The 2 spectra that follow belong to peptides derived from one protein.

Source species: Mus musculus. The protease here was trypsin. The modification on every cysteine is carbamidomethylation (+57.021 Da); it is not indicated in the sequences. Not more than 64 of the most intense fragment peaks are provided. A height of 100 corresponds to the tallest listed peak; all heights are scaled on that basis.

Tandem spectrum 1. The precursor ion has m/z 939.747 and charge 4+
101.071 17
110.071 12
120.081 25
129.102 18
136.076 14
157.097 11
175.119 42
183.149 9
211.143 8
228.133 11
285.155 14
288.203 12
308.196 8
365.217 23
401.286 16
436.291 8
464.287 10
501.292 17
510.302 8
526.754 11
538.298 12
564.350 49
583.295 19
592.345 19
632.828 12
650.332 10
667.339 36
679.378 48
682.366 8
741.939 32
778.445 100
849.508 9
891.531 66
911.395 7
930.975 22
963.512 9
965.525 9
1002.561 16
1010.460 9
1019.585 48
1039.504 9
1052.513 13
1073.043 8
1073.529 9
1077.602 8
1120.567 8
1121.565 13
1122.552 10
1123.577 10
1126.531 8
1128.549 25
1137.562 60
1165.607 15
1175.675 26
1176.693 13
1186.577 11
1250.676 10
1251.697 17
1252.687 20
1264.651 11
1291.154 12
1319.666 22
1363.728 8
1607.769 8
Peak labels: 101.071 = Imm-Q, 110.071 = Imm-H, 129.102 = GV-CO internal, 136.076 = Imm-Y, 157.097 = GV internal, 175.119 = y1, 183.149 = PI-CO internal, 211.143 = PI internal, 228.133 = NL internal, 285.155 = GVQ internal, 288.203 = y2, 308.196 = PPI internal, 365.217 = PPIG internal, 401.286 = y3, 464.287 = PPIGV internal, 501.292 = y8-H2O 2+, 510.302 = y8 2+, 526.754 = b10 2+, 538.298 = b5, 564.350 = y4, 583.295 = b11 2+, 592.345 = PPIGVQ internal, 632.828 = b12 2+, 667.339 = b6, 679.378 = y5, 682.366 = b13 2+, 741.939 = y13 2+, 778.445 = y6, 891.531 = y7, 1002.561 = y8-NH3, 1019.585 = y8, 1052.513 = b10, 1073.043 = b19 2+, 1128.549 = b20-H2O 2+, 1137.562 = b20 2+, 1175.675 = y10, 1264.651 = b12, 1291.154 = b23 2+, 1319.666 = b24 2+, 1363.728 = b13
Candidates, best first:
1. LSTVHEPSSNLVVLEWEHSEPPIGVQIVDYLIR (confidence 99%)

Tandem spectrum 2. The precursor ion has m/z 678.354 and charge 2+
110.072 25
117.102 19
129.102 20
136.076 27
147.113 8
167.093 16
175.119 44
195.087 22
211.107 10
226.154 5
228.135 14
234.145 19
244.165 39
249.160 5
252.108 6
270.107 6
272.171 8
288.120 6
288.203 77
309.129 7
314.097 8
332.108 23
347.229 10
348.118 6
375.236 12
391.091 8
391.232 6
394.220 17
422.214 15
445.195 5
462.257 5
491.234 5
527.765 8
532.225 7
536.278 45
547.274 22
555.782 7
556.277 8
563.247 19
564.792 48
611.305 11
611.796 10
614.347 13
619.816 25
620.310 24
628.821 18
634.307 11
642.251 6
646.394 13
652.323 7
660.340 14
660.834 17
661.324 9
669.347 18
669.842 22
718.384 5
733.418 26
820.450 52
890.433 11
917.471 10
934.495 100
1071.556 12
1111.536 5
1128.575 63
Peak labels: 110.072 = Imm-H, 167.093 = GH-CO internal, 175.119 = y1, 195.087 = GH internal, 211.107 = b2-NH3, 228.135 = b2, 252.108 = HN internal, 288.203 = y2, 309.129 = GHN internal, 375.236 = y3, 394.220 = a4, 422.214 = b4, 527.765 = y10-NH3 2+, 536.278 = y10 2+, 555.782 = y11-H2O 2+, 556.277 = y11-NH3 2+, 564.792 = y11 2+, 619.816 = y12-H2O 2+, 620.310 = y12-NH3 2+, 628.821 = y12 2+, 646.394 = y6, 669.347 = precursor-H2O 2+, 669.842 = precursor-NH3 2+, 733.418 = y7, 820.450 = y8, 917.471 = y9-NH3, 934.495 = y9, 1071.556 = y10, 1128.575 = y11
Candidates, best first:
1. VQGHNSSGTLSIR (confidence 99%)

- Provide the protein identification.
  Astrotactin-1 (Astn1, Q61137).

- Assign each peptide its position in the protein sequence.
  VQGHNSSGTLSIR (222-234), LSTVHEPSSNLVVLEWEHSEPPIGVQIVDYLIR (1036-1068).

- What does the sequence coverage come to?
  The covered part amounts to 46 of 1302 residues (4%).